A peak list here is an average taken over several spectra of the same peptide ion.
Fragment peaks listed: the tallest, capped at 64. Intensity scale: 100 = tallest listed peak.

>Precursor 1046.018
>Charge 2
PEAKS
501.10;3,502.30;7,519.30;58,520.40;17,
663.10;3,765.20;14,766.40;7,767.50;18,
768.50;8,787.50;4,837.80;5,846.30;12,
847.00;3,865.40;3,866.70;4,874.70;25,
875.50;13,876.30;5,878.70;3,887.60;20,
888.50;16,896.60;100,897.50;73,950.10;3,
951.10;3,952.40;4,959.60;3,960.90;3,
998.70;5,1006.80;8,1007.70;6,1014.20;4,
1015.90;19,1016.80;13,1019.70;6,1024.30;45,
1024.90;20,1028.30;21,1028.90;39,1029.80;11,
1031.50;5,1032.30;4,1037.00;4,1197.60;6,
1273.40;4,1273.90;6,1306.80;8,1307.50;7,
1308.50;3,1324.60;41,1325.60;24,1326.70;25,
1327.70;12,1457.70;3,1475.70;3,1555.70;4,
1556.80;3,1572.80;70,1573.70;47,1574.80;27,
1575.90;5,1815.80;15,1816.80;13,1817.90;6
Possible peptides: {"GLETPLRPPVHEMDNETR": 0.99}
Molecular formula: C88H143N27O30S
Monoisotopic mass: 2090.0215 Da
Matched intensity: 55%
From protein: GTP cyclohydrolase 1 (folE, P0A6T5)
Residues: 19-36
Taxon: Escherichia coli
Order not fixed by the main ion series: G1-L2, T4-R7, P8-V10, N15-E16, T17-R18
Labelled peaks: 502.30 [y4-NH3], 519.30 [y4], 520.40 [y4 iso1], 765.20 [y6], 767.50 [b7], 768.50 [b7 iso1], 846.30 [y14++ or b8-H2O], 887.60 [y15-H2O++], 896.60 [y15++], 960.90 [y16++], 1031.50 [y8], 1032.30 [y8 iso1], 1037.00 [prec-H2O++], 1197.60 [b11], 1307.50 [y11-NH3], 1308.50 [y11-NH3 iso1], 1324.60 [y11], 1325.60 [y11 iso1], 1326.70 [b12], 1327.70 [b12 iso1], 1457.70 [b13], 1555.70 [b14-NH3], 1556.80 [b14-NH3 iso1], 1572.80 [b14], 1573.70 [b14 iso1], 1815.80 [b16], 1816.80 [b16 iso1]

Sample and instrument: Derived from Escherichia coli. The method of fragmentation was CID. Fragment masses are of low resolution, good to about 0.5 m/z.